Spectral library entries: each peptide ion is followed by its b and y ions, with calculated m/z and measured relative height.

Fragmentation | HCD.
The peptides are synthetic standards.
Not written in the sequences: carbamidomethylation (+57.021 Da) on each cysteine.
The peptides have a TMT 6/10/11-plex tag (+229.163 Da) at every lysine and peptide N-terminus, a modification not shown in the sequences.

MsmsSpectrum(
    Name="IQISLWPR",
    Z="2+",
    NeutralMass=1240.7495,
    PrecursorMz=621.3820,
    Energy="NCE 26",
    productMz=[175.1190, 272.1717, 343.2543, 471.3128, 584.3969, 658.3671, 671.4290, 771.4512, 784.5130, 899.5098, 970.5923, 1067.6451],
    i=[389, 400, 947, 305, 242, 274, 189, 253, 769, 1000, 1000, 126],
    ion=["y1", "y2", "b1", "b2", "b3", "y5", "b4", "y6", "b5", "y7", "b6", "b7"]
)

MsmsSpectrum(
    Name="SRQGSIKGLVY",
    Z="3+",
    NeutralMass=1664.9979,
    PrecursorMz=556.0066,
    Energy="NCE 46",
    productMz=[182.0812, 237.1553, 281.1496, 317.2022, 329.6953, 373.2113, 429.7534, 473.3033, 608.3823, 636.8931, 658.3834, 675.4088, 693.4351, 745.4154, 808.5130, 858.4995],
    i=[708, 446, 215, 277, 92, 323, 185, 569, 308, 508, 138, 123, 123, 354, 200, 1000],
    ion=["y1", "b2^2", "y2", "b1", "b4^2", "b5^2", "b6^2", "b2", "b7^2", "b8^2", "b4", "y10^2", "b9^2", "b5", "y5", "b6"]
)

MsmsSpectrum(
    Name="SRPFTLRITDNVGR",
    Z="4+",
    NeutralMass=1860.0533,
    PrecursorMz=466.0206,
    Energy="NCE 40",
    productMz=[175.1190, 232.1404, 237.1553, 285.6817, 317.2022, 331.2088, 359.2159, 363.2240, 409.7397, 434.6012, 445.2518, 463.5930, 466.2818, 472.9435, 510.9579, 515.6267, 543.9807, 544.3323, 560.2787, 562.9878, 572.8253, 646.3595, 661.3264, 694.8859, 708.9117, 717.4245, 765.9331, 774.4105, 818.4722, 931.5563],
    i=[590, 460, 380, 20, 180, 270, 100, 150, 300, 70, 1000, 20, 710, 790, 300, 20, 20, 30, 360, 80, 370, 260, 440, 400, 110, 30, 100, 310, 40, 60],
    ion=["y1", "y2", "b2^2", "b3^2", "b1", "y3", "b4^2", "b7^3", "b5^2", "b9^3", "y4", "y12^3", "b6^2", "b10^3", "b11^3", "y13^3", "b12^3", "b7^2", "y5", "b13^3", "y10^2", "y11^2", "y6", "y12^2", "b10^2", "b4", "b11^2", "y7", "b5", "b6"]
)

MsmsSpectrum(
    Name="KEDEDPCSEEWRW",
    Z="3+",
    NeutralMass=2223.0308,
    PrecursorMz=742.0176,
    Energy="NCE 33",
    productMz=[205.0972, 294.2177, 358.7390, 361.1983, 416.2525, 480.7737, 538.2872, 547.2776, 575.2427, 586.8136, 666.8289, 676.3202, 710.3450, 774.8663, 839.3875, 892.3948, 1075.5671, 1149.4781],
    i=[10, 20, 40, 40, 290, 60, 1000, 110, 20, 10, 30, 20, 10, 40, 70, 20, 20, 170],
    ion=["y1", "b1^2", "b2^2", "y2", "b3^2", "b4^2", "b5^2", "y3", "y8^2", "b6^2", "b7^2", "y4", "b8^2", "b9^2", "b10^2", "y6", "b5", "y8"]
)

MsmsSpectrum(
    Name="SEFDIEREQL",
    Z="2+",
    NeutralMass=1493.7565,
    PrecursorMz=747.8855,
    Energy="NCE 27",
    productMz=[260.1605, 317.2022, 446.2448, 545.3042, 553.7876, 593.3132, 618.3089, 674.3468, 682.3382, 708.3402, 787.4308, 821.4243, 902.4578, 950.4669, 1049.5262, 1178.5688],
    i=[30, 300, 210, 230, 260, 60, 280, 80, 420, 1000, 960, 190, 40, 220, 130, 30],
    ion=["y2", "b1", "b2", "y4", "b7^2", "b3", "b8^2", "y5", "b9^2", "b4", "y6", "b5", "y7", "b6", "y8", "y9"]
)

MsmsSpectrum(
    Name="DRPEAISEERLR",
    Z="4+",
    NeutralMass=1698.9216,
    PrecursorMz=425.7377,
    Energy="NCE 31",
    productMz=[175.1190, 222.6557, 251.1528, 287.1770, 345.1971, 364.2004, 395.2143, 399.7190, 400.5508, 451.7563, 452.5845, 456.2610, 471.5826, 487.2749, 499.7770, 509.2773, 551.7962, 564.2983, 600.3226, 628.8196],
    i=[89, 111, 133, 1000, 44, 67, 67, 89, 44, 111, 67, 111, 111, 178, 156, 22, 44, 467, 111, 44],
    ion=["y1", "y3^2", "b2^2", "y4^2", "b1", "b4^2", "y6^2", "b5^2", "y10^3", "y7^2", "y11^3", "b6^2", "b10^3", "y8^2", "b7^2", "b11^3", "y9^2", "b8^2", "y10^2", "b9^2"]
)

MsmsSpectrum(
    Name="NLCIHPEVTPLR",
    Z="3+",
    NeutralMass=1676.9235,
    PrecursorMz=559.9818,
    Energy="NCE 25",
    productMz=[175.1190, 406.2372, 434.2390, 585.3719, 617.3278, 730.4119, 752.4132, 811.4672, 867.4708],
    i=[125, 750, 750, 125, 125, 500, 125, 1000, 375],
    ion=["y1", "y7^2", "b5^2", "y5", "b3", "b4", "b11^2", "y7", "b5"]
)

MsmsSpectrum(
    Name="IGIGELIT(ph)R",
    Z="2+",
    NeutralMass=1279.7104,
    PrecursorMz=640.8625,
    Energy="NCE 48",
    productMz=[175.1190, 343.2543, 400.2757, 513.3598, 570.3813, 699.4238, 812.5079],
    i=[670, 480, 660, 370, 540, 1000, 180],
    ion=["y1", "b1", "b2", "b3", "b4", "b5", "b6"]
)

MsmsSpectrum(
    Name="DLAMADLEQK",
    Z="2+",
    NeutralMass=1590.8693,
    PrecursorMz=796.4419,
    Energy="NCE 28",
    productMz=[345.1971, 376.2757, 458.2812, 504.3343, 529.3184, 633.3769, 660.3588, 731.3959, 746.4610, 846.4229, 861.4879, 932.5250, 959.5070, 1063.5656, 1088.5496, 1134.6027, 1216.6082, 1247.6866],
    i=[540, 540, 400, 530, 620, 210, 450, 300, 910, 1000, 320, 330, 160, 320, 310, 310, 180, 200],
    ion=["b1", "y1", "b2", "y2", "b3", "y3", "b4", "b5", "y4", "b6", "y5", "y6", "b7", "y7", "b8", "y8", "b9", "y9"]
)

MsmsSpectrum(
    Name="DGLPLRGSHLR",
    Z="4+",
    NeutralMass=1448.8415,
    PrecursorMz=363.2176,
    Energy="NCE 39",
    productMz=[175.1190, 213.1346, 288.2030, 312.5226, 345.1971, 350.2173, 363.2119, 402.2186, 419.7539, 425.2619, 441.2740, 468.2803, 469.7847, 512.2939, 513.3007, 515.3027, 569.3154],
    i=[280, 20, 130, 60, 520, 20, 70, 1000, 210, 30, 10, 400, 10, 20, 20, 70, 90],
    ion=["y1", "y3^2", "y2", "y8^3", "b1", "y9^3", "y6^2", "b2", "y7^2", "y3", "b6^2", "y8^2", "b7^2", "y4", "b8^2", "b3", "y5"]
)

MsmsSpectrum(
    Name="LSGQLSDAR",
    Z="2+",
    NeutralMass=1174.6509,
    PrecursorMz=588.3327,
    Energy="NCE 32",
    productMz=[175.1190, 246.1561, 343.2543, 430.2863, 487.3078, 615.3663, 728.4504, 746.3792, 815.4824, 833.4112, 930.5094, 1001.5465],
    i=[100, 1000, 90, 40, 20, 100, 50, 20, 30, 70, 500, 30],
    ion=["y1", "y2", "b1", "b2", "b3", "b4", "b5", "y7", "b6", "y8", "b7", "b8"]
)

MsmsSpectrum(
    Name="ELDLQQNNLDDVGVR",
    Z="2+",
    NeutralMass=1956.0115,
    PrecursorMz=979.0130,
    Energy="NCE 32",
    productMz=[175.1190, 274.1874, 331.2088, 359.2128, 430.2773, 472.2969, 545.3042, 587.3238, 660.3311, 700.4079, 773.4152, 828.4664, 887.4581, 956.5250, 1001.5010, 1070.5680, 1129.5596, 1184.6108, 1257.6182, 1297.6949, 1370.7023, 1412.7219, 1485.7292, 1527.7488, 1598.8132, 1626.8173, 1683.8387, 1782.9071],
    i=[250, 20, 220, 400, 1000, 190, 520, 850, 60, 200, 40, 220, 50, 120, 70, 50, 70, 40, 70, 30, 220, 100, 80, 140, 70, 20, 10, 30],
    ion=["y1", "y2", "y3", "b1", "y4", "b2", "y5", "b3", "y6", "b4", "y7", "b5", "y8", "b6", "y9", "b7", "y10", "b8", "y11", "b9", "y12", "b10", "y13", "b11", "y14", "b12", "b13", "b14"]
)